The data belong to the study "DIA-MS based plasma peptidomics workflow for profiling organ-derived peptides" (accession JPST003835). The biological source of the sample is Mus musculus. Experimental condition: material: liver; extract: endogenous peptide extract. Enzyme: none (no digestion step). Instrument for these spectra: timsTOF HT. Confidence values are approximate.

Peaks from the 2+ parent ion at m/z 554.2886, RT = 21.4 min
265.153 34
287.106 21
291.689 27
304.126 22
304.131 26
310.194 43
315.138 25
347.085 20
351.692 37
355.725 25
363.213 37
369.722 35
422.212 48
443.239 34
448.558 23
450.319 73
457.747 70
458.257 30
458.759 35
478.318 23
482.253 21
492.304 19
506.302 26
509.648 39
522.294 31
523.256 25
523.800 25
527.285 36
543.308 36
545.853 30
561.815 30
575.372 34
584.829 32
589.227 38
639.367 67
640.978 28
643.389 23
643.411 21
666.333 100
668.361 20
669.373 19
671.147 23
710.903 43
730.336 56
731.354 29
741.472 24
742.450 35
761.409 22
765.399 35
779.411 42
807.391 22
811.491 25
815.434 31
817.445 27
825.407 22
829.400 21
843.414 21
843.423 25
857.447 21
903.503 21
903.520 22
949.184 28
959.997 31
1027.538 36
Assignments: {"265.153": "y2+", "304.126": "b3-CH4SO+", "422.212": "b7++", "643.389": "y5+", "666.333": "b6-CH4SO+", "730.336": "b6+", "779.411": "b7-CH4SO+", "825.407": "b7-H2O+", "843.414": "b7+", "903.503": "y7+"}
Candidate: GM(ox)YPHKLVF - strong, 90%
Molecular formula: C53H78N12O12S
Matched intensity: 19%
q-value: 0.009
Protein: Large ribosomal subunit protein eL6 (Rpl6, P47911)
Taxon: Mus musculus
Precursor neutral mass: 1106.563 Da
Order taken from the database: G1-M2, Y3-P4, H5-K6, V8-F9